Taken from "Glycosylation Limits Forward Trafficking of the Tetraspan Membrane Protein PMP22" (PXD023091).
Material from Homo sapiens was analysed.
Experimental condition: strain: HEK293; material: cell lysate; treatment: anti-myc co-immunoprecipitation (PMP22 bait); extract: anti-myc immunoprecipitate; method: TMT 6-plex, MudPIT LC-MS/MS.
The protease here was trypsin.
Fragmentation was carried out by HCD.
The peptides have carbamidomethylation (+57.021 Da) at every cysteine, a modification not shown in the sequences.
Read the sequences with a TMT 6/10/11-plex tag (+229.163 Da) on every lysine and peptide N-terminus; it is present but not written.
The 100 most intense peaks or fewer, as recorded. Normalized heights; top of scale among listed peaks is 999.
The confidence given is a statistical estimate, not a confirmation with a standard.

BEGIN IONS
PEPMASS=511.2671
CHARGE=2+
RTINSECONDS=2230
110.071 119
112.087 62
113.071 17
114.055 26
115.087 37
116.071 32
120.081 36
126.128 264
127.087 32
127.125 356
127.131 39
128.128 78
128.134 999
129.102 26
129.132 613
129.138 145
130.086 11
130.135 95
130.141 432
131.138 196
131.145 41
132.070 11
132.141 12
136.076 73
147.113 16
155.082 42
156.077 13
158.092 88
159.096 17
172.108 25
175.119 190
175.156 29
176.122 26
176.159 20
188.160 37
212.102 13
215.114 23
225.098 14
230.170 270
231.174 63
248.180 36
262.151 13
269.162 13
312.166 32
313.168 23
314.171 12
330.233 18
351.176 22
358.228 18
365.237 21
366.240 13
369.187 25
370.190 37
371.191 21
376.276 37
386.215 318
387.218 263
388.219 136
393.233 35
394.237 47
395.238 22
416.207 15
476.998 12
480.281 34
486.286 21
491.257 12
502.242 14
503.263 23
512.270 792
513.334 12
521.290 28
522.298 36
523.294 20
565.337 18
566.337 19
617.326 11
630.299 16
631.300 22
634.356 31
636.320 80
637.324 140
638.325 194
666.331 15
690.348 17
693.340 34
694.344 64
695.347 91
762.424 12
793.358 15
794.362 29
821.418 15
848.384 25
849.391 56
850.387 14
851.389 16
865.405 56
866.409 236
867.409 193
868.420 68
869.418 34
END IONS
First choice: YQDGPGR, probability 0.98
Modifications: only the fixed ones
Precursor error: +0.5 ppm
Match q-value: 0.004
Protein: Atypical kinase COQ8B, mitochondrial (COQ8B, Q96D53)
Position in protein: 46-52
Taxon: Homo sapiens
Specificity: one end was not made by the enzyme
Order taken from the database: P5-G6
Explained peaks: {"175.119": "y1", "386.215": "y4", "393.233": "b1", "521.290": "b2", "636.320": "b3", "693.340": "b4", "158.092": "y1-17", "215.114": "y2-17", "312.166": "y3-17", "369.187": "y4-17", "365.237": "a1", "212.102": "int GPG", "112.087": "imm. R-17", "136.076": "imm. Y", "230.170": "cleaved tag", "126.128": "reporter", "127.125": "reporter", "127.131": "reporter", "128.128": "reporter", "128.134": "reporter", "129.132": "reporter", "129.138": "reporter", "130.135": "reporter", "130.141": "reporter", "131.138": "reporter", "131.145": "reporter", "132.141": "reporter M+1", "159.096": "y1-17 M+1", "176.122": "y1 M+1", "231.174": "cleaved tag M+1"}